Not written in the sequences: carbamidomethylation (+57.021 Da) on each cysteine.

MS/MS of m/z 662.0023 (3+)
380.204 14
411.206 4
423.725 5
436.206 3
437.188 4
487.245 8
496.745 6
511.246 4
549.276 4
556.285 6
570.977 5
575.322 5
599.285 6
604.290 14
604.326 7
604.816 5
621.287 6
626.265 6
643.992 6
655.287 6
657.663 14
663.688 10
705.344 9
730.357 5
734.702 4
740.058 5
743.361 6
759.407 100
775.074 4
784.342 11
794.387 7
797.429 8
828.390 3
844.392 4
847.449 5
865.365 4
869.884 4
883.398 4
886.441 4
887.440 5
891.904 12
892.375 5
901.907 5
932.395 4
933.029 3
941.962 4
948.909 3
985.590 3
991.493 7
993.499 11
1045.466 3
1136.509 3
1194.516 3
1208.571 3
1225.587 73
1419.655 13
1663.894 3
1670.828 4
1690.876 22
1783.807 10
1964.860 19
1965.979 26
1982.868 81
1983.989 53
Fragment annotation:
575.322 y5
759.407 y7
380.204 y7^2
423.725 y8^2
993.499 y9
604.326 y10^2
991.493 b7
1225.587 b9
705.344 b11^2
487.245 b7-H2O^2
1208.571 b9-NH3
604.290 b9-H2O^2
1983.989 p
Rank 1: YIEHFSK(hib)FSPSPLSMK (confidence 0.30); or none of these (confidence 0.70)

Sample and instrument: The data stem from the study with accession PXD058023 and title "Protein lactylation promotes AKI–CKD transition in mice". Taxon: Mus musculus. Experimental condition: material: kidney. The enzyme used for digestion was trypsin. Source instrument: timsTOF Pro. Where isotope peaks gave a fragment's charge, it was converted to its singly charged m/z.